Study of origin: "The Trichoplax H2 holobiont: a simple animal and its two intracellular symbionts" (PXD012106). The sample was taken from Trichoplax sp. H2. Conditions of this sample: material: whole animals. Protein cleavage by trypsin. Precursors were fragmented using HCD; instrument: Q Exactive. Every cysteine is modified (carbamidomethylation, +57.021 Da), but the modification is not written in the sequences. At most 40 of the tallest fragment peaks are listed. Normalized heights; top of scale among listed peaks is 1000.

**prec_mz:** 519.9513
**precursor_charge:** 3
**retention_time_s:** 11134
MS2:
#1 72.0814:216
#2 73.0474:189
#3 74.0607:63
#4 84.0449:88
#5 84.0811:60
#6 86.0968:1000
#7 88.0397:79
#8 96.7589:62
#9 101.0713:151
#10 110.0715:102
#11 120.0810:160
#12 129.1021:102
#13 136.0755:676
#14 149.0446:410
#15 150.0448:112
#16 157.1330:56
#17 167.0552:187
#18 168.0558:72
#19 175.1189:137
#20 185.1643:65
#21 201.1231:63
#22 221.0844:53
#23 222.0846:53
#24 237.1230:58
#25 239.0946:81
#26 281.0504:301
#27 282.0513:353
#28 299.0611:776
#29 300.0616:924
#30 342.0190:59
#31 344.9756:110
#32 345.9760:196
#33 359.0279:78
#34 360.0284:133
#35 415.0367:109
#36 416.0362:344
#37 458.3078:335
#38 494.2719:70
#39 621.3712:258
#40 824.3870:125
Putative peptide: VGSHITGGDIYGIIR, probable
PTMs: none
Monoisotopic mass: 1556.8311 Da
Precursor error: +0.6 ppm
Bond coverage: 5 of 14
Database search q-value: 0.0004
Residues whose order the peaks leave open: V1-I5, T6-D9, G12-I14
Assignments:
| m/z | ion |
|---|---|
| 72.0814 | imm V |
| 74.0607 | imm T |
| 86.0968 | imm L/I |
| 88.0397 | imm D |
| 110.0715 | imm H |
| 129.1021 | a2 |
| 136.0755 | imm Y |
| 175.1189 | y1 |
| 458.3078 | y4 |
| 494.2719 | b5 |
| 621.3712 | y5 |
| 824.3870 | b9 |